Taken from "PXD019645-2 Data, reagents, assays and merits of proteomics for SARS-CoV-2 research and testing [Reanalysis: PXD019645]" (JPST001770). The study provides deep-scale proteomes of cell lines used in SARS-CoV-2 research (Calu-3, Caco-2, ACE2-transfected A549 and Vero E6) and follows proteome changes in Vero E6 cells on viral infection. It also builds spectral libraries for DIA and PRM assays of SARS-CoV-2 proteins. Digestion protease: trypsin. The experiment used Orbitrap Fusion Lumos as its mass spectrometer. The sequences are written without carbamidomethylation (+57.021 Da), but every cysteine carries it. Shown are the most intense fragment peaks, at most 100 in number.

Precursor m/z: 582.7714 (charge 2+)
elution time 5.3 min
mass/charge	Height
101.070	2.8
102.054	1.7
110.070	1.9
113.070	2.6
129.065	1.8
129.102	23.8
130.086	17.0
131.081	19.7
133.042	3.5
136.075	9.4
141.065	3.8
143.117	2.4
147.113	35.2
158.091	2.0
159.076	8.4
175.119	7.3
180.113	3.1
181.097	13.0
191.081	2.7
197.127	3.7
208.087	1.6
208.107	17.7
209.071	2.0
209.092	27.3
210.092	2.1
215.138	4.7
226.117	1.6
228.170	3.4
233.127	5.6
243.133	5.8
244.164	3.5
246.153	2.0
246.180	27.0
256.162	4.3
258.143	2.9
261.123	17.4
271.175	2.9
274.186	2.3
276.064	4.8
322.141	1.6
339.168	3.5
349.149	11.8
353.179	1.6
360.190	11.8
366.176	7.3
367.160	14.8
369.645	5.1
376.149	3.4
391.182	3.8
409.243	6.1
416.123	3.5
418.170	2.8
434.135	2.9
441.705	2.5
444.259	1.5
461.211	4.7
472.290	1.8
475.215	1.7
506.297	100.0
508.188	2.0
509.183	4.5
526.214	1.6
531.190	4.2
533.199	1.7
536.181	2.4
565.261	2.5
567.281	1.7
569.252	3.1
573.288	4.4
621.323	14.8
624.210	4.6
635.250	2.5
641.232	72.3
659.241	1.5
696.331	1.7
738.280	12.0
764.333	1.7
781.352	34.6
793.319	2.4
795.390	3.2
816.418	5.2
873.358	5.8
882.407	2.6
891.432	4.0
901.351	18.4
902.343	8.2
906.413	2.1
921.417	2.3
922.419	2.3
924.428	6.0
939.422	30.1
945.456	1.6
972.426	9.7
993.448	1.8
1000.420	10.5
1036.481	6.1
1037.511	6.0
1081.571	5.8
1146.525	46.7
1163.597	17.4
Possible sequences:
1) QPGTCDPYVK: confident
Calculated mass: 1163.5281 Da
Mass error: +0.1 ppm
Bonds covered: 9 of 9
Peaks accounted for:
101.070 → a1
129.102 → y1-H2O
130.086 → y1-NH3
131.081 → internal GT-CO
133.042 → immonium C(cam)
136.075 → immonium Y
141.065 → internal GT-H2O
147.113 → y1
159.076 → internal GT
208.107 → b2-H2O
209.092 → b2-NH3
226.117 → b2
228.170 → y2-H2O
233.127 → internal PY-CO
246.180 → y2
261.123 → internal PY
276.064 → internal CD
360.190 → internal PYV
366.176 → b4-H2O
367.160 → b4-NH3
376.149 → internal DPY
391.182 → y6++
409.243 → y3
434.135 → internal GTCD
441.705 → y7++
461.211 → y8-H2O++
475.215 → internal DPYV
506.297 → y4
526.214 → b5-H2O
536.181 → internal CDPY
621.323 → y5
641.232 → b6-H2O
659.241 → b6
738.280 → b7-H2O
764.333 → y6-NH3
781.352 → y6
882.407 → y7
901.351 → b8-H2O
902.343 → b8-NH3
921.417 → y8-H2O
922.419 → y8-H2O 13C
939.422 → y8
1000.420 → b9-H2O
1036.481 → y9